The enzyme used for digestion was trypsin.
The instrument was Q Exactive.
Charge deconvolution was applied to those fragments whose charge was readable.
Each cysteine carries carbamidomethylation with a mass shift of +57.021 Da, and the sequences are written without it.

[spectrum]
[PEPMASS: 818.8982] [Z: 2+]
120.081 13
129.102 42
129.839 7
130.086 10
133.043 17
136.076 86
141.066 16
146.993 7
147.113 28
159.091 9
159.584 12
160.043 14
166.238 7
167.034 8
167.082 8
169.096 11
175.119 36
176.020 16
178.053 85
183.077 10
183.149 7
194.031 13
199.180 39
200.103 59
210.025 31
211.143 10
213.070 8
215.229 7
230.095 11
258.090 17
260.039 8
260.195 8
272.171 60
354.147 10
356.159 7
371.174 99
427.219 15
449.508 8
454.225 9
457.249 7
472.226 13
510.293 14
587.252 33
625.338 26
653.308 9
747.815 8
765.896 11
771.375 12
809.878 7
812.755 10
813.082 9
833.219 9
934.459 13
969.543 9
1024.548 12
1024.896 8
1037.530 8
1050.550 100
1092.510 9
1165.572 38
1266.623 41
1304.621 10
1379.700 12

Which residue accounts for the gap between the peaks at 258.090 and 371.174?
The residue matching the gap of 113.084 is leucine or isoleucine (L/I), residue mass 113.084.

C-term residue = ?
Lysine, written K.

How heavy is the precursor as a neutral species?
Using (m/z − 1.00728) × 2, the mass is 1635.782 Da.

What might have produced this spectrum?
CPLTDPEVTNYSLK (0.99)

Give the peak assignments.
147.113: y1; 260.195: y2; 510.293: y4; 1050.550: y9; 1165.572: y10; 1266.623: y11; 1379.700: y12; 258.090: b2; 371.174: b3; 472.226: b4; 587.252: b5; 129.102: y1-H2O; 130.086: y1-NH3; 133.043: a1; 230.095: a2; 809.878: precursor-H2O²⁺; 183.149: internal-PL-CO; 211.143: internal-PL; 427.219: internal-PLTD; 136.076: Y immonium

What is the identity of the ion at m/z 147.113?
The ion observed at m/z 147.113 is y1. It represents the last residue (K), charge 1+.